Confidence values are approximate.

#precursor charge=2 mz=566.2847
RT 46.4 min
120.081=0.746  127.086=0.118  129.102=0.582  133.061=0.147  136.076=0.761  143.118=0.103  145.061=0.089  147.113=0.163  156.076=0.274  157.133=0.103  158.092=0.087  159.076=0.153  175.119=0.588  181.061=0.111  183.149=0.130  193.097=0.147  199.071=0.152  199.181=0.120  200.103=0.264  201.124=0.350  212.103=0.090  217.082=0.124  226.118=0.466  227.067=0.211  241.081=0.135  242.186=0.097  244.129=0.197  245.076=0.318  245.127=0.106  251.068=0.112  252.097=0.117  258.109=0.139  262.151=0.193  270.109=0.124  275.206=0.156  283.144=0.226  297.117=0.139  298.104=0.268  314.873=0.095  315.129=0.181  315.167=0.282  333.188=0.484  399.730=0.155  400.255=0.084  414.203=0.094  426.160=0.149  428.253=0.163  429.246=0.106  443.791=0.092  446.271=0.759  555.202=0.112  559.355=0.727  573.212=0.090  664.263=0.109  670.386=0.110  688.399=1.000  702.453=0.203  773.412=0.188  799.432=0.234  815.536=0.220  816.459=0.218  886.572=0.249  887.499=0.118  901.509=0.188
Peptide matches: {"EDAQEILASR": "99%"}
PTMs: none
Formula: C46H78N14O19
Calculated monoisotopic mass: 1130.5568 Da
Mass error: -1.7 ppm
Bonds covered: 8 of 9
From protein: Protein transport protein SEC23 (PTSG_01526, F2U0L5)
Measured neutral mass: 1130.555 Da
Peak labels: y1-NH3+ = 158.092 | int AS = 159.076 | y1+ = 175.119 | int AQ = 200.103 | a2+ = 217.082 | b2-H2O+ = 227.067 | b2+ = 245.076 | y2-NH3+ = 245.127 | int QE = 258.109 | y2+ = 262.151 | b3-H2O+ = 298.104 | int DAQ = 315.129 | y3+ = 333.188 | y7-H2O++ = 399.730 | b4-H2O+ = 426.160 | y4-NH3+ = 429.246 | y4+ = 446.271 | b5-H2O+ = 555.202 | y5+ = 559.355 | b5+ = 573.212 | y6-H2O+ = 670.386 | y6+ = 688.399 | y7-NH3+ = 799.432 | y7+ = 816.459 | y8+ = 887.499

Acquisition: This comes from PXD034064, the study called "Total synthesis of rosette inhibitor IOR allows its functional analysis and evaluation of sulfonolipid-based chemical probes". Digest: trypsin.